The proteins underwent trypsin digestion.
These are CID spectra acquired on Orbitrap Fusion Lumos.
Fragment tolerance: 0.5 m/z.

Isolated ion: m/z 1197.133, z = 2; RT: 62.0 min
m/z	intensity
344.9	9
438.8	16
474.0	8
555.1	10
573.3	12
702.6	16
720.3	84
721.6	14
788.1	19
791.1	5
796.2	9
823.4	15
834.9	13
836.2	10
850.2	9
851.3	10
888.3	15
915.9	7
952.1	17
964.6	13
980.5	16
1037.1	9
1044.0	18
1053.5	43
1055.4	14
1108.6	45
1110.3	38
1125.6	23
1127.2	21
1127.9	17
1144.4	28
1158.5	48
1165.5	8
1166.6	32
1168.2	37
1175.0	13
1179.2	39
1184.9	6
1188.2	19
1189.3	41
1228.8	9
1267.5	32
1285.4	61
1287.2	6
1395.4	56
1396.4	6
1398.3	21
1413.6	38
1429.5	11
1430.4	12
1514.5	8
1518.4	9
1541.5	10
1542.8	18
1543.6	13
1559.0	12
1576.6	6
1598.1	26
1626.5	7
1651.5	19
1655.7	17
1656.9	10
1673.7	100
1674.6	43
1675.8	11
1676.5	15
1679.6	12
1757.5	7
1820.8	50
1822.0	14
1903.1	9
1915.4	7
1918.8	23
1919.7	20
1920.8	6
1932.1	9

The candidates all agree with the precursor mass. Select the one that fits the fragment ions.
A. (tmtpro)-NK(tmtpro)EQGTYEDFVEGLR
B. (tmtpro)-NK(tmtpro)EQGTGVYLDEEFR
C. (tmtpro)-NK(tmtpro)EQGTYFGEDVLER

(tmtpro)-NK(tmtpro)EQGTYEDFVEGLR, candidate A. The b and y ions that match come to 21 for A, 11 for B and 13 for C.

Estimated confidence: confident, 99%
Interpreted peaks: y_3 at 344.9, y_4 at 474.0, y_5 at 573.3, y_6 at 720.3, y_9 at 1127.2, y_11 at 1285.4, y_12 at 1413.6, y_13 at 1542.8, b_2 at 851.3, b_3 at 980.5, b_4 at 1108.6, b_5 at 1165.5, b_7 at 1429.5, b_9 at 1673.7, b_10 at 1820.8, b_13(2+) at 1053.5, b_9-H2O at 1655.7, a_2 at 823.4, y_5-H2O or y_9-H2O(2+) at 555.1, p-H2O(2+) at 1188.2, b_7 13C at 1430.4, b_9 13C at 1674.6